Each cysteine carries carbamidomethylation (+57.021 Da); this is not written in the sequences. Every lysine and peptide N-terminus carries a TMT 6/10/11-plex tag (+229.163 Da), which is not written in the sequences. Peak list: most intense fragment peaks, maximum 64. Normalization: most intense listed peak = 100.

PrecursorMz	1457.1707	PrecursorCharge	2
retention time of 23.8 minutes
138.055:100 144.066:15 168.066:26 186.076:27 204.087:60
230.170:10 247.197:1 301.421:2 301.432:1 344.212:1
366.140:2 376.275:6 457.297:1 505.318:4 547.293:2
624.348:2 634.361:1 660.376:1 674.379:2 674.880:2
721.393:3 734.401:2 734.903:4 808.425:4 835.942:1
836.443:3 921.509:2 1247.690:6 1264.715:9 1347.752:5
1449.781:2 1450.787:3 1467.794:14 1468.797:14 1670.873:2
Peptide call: NISSEEK with an N-glycan of about 1648 Da, composition not settled, taking the precursor as the M+1 isotope peak
P(correct): 0.90
What each peak is: HexNAc fragment oxonium at 138.055, HexNAc oxonium at 204.087, HexNAc-H2O oxonium at 186.076, HexNAc-2H2O oxonium at 168.066, HexNAc fragment oxonium at 144.066, Y1 isotope at 1468.797, Y1 at 1467.794, intact tag at 230.170, Y0 at 1264.715, y1 at 376.275, y2 at 505.318, y5 at 808.425, Y1²⁺ isotope at 734.903, y4 at 721.393, Y2 at 1670.873, y6 at 921.509, Y1²⁺ at 734.401, HexHexNAc oxonium at 366.140, b1 at 344.212, y3 at 634.361, Y2²⁺ at 835.942, b2 at 457.297

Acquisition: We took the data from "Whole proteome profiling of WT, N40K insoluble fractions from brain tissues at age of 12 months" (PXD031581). The sample was taken from Mus musculus. Sample details: run type: fraction series; material: hippocampus; time: 12 months of age; extract: RIPA-insoluble fraction (8 M urea, 2% SDS); tmt mix: wild type and N40K transgenic; fraction: 28. Proteins were proteolysed with trypsin. Instrument: Q Exactive HF (fragmentation by HCD).